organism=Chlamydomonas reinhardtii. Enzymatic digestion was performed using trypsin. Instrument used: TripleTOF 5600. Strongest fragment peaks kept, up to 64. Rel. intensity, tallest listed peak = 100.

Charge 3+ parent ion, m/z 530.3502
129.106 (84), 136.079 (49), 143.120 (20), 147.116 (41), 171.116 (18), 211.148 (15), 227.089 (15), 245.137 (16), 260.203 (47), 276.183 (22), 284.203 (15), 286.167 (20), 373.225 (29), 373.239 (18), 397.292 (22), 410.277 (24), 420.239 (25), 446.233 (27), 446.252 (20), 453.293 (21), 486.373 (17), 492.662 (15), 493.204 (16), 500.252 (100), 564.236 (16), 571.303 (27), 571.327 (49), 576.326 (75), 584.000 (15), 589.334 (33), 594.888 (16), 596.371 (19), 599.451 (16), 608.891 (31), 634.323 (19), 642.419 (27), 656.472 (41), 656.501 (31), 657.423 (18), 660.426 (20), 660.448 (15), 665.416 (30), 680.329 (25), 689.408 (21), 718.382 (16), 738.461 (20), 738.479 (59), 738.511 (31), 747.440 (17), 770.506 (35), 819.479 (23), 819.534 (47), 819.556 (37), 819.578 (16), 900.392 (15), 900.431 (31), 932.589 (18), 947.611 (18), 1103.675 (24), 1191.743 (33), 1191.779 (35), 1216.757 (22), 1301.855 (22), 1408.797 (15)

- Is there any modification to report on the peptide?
  No, none.

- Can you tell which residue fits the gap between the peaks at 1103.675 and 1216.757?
  Observed difference: 113.082. Matching residue: leucine or isoleucine (L/I). Residue mass: 113.084.

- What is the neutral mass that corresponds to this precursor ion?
  1588.029 Da. Working: subtract the proton mass 1.00728 from the m/z, then multiply by 3.

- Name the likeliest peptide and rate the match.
  LGVKPFKYGLLILK 99%

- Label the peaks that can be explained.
  y4 (486.37); y5 (599.45); y6 (656.47); y7 (819.53); y7++ (410.28); y8 (947.61); y10 (1191.74); y10++ (596.37); y11++ (660.43); y13++ (738.48); b2 (171.12); b7 (770.51); b10 (1103.68); b11 (1216.76); b12++ (665.42); a2 (143.12); int KPF (373.23); Imm-Y (136.08)

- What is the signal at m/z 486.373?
  Ion y4 is the peak at m/z 486.373: the last 4 residues (LILK), charge 1+.